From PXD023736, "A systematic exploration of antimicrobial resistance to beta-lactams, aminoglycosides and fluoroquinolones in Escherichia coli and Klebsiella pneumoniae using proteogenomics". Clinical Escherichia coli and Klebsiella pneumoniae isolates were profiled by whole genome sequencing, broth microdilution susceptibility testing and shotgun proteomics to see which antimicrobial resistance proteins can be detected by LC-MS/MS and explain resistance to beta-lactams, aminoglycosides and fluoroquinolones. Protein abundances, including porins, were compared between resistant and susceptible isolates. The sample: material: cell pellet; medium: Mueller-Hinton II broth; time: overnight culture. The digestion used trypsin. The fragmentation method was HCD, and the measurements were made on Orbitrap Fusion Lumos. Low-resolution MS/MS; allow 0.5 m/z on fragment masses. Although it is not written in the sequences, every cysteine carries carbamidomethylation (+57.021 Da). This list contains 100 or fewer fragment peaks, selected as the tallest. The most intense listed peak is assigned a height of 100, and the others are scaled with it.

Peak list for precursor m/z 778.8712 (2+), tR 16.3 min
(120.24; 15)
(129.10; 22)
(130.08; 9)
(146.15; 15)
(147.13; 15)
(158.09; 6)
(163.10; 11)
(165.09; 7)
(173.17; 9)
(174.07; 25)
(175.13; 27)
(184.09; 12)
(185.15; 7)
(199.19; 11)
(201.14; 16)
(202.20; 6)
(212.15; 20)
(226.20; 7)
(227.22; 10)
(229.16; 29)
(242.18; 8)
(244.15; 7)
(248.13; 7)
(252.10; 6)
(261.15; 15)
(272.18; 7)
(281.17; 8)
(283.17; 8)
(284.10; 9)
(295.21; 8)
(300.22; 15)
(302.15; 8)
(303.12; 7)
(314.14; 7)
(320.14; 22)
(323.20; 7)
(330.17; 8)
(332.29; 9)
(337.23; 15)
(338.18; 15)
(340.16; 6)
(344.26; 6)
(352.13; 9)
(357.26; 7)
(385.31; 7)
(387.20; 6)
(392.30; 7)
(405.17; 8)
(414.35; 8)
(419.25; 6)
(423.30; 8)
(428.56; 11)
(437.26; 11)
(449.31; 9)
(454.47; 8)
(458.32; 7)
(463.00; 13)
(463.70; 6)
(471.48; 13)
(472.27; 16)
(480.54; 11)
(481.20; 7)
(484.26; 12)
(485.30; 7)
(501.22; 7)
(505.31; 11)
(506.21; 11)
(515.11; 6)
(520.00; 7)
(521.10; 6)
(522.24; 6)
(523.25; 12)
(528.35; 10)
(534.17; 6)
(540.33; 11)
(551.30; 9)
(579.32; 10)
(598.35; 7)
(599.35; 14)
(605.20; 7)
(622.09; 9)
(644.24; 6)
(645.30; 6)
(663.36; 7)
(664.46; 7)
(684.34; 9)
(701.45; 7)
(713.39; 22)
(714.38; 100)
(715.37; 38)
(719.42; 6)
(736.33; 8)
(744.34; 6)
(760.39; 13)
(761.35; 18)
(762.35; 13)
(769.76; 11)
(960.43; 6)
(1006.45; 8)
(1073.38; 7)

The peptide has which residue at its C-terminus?
Lysine (K)

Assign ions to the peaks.
y1 +K (147.13), y2 +W[Trp->Kynurenin] (337.23), y3 +F (484.26), y5 +SL (684.34), y8 +ANH (1006.45), b2 +NN (229.16), b3 +A (300.22), b4 +G (357.26), b5 +G (414.35), b6 +H (551.30), b8 +AN (736.33), b10 +HS (960.43), y1-18 (129.10), y4-18 (579.32), b2-17 (212.15), b3-17 (283.17), b4-17 (340.16), b6-17 (534.17), b7-17 (605.20), a2 (201.14), a3 (272.18), a6 (523.25), precursor-18(2+) (769.76), imm. F (120.24)

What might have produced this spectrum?
NNAGGHANHSLFW[Trp->Kynurenin]K
Probability correct: 90%

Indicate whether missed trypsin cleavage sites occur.
None.

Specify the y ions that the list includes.
y1, y2, y3, y5 and y8.